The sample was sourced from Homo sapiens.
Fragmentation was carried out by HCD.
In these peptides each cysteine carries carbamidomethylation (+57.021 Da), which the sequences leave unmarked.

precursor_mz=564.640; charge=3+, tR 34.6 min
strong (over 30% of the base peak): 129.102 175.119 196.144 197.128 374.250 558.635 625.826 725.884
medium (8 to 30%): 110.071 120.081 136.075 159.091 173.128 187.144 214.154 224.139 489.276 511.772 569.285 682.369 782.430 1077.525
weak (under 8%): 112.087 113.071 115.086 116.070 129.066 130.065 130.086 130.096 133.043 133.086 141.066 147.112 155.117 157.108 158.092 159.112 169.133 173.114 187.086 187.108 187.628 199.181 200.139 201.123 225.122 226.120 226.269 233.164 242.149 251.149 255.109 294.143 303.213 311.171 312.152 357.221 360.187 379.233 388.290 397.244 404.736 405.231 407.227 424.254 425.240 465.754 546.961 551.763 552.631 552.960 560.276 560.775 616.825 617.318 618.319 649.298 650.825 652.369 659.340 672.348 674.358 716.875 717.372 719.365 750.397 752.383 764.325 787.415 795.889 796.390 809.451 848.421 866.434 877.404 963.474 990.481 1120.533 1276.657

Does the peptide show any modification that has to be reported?
No, none to report.

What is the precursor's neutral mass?
The m/z less the proton mass (1.00728), all multiplied by 3, is 1690.898 Da.

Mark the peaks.
ion	m/z
Imm-R-17	112.087
Imm-F	120.081
y1-18	157.108
y1-17	158.092
internal LS-28	173.128
y1	175.119
y3^2	187.628
internal AK	200.139
internal LS	201.123
a2	214.154
b2-18	224.139
b2-17	225.122
b2	242.149
y2	303.213
b3-18	311.171
b3-17	312.152
y3-17	357.221
y6^2	360.187
y3	374.250
b7-18^2	404.736
b7-17^2	405.231
b4-18	424.254
b4-17	425.240
y4	489.276
y8^2	511.772
precursor-18^3	558.635
y9-18^2	560.276
y9-17^2	560.775
y9^2	569.285
y10-18^2	616.825
y10-17^2	617.318
y5	618.319
y10^2	625.826
b11-18^2	650.825
b6-18	652.369
y11^2	682.369
y12-18^2	716.875
y12-17^2	717.372
y6	719.365
y12^2	725.884
b13-18^2	750.397
y13^2	782.430
b7-17	809.451
y7-18	848.421
y7	866.434
y9-17	1120.533

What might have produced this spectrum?
QLSLLDRFTEDAKR - 0.99

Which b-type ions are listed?
b2.

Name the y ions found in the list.
y1, y2, y3, y4, y5, y6, y7, y8, y9, y10, y11, y12 and y13.

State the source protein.
Alpha-1-antichymotrypsin (SERPINA3, P01011), residues 146 to 159.